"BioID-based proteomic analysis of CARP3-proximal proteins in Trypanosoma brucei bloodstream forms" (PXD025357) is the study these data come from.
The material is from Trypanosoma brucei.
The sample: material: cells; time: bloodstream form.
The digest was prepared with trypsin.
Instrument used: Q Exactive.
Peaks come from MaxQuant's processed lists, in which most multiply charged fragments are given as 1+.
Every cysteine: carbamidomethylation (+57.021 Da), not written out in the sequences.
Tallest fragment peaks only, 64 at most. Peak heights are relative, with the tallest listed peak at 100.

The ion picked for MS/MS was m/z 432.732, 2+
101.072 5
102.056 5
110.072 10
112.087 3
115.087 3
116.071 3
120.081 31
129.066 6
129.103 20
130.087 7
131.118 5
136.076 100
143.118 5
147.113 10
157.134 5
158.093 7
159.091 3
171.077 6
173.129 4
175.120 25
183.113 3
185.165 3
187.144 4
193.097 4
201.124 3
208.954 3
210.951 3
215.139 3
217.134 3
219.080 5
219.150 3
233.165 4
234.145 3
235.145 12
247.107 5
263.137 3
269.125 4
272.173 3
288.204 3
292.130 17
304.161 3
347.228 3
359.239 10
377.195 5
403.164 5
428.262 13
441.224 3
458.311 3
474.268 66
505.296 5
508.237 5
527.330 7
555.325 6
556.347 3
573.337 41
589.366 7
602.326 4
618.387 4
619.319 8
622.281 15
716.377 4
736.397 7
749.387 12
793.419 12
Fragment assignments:
136.076  immonium Y
573.337  y5
175.120  y1
292.130  b2
158.093  y1-NH3
555.325  y5-H2O
102.056  immonium E
403.164  b3-H2O
101.072  immonium Q
112.087  immonium R-NH3
288.204  y2
Best hit: YQEGVLR [uncertain]; alternatively YQDVLAR [outside chance]
Another sequence also explains some of the peaks.
Precursor neutral mass: 863.449 Da